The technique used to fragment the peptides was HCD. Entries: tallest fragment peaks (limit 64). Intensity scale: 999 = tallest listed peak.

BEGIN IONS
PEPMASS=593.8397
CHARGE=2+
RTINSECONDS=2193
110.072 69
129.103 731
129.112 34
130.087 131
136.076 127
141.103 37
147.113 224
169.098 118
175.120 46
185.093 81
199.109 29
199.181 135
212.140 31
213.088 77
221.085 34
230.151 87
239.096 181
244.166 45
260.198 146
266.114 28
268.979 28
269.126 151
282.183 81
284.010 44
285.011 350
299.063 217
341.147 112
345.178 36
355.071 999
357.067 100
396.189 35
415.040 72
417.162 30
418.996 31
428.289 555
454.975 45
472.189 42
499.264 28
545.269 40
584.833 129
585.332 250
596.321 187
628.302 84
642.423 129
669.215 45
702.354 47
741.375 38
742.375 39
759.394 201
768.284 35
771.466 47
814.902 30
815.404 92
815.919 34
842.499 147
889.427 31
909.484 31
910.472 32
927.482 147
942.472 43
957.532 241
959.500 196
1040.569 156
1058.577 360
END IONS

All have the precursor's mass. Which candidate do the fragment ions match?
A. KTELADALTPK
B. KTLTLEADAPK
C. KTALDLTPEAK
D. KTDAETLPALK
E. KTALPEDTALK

KTDAETLPALK, listed as D. Matched fragment ions of the b and y series: 6 for A, 6 for B, 5 for C, 13 for D and 7 for E.

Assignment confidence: 0.99
Peak labels: 129.10 is y(1)-H2O | 130.09 is y(1)-NH3 | 147.11 is y(1) | 212.14 is b(2)-H2O | 230.15 is b(2) | 260.20 is y(2) | 282.18 is int(LPA) | 345.18 is b(3) | 417.16 is int(TDAE) | 428.29 is y(4) | 584.83 is parent-H2O²⁺ | 585.33 is parent-NH3²⁺ | 628.30 is b(6)-H2O | 642.42 is y(6) | 741.38 is b(7)-H2O | 759.39 is b(7) | 771.47 is y(7) | 842.50 is y(8) | 927.48 is b(9) | 957.53 is y(9) | 1040.57 is b(10) | 1058.58 is y(10)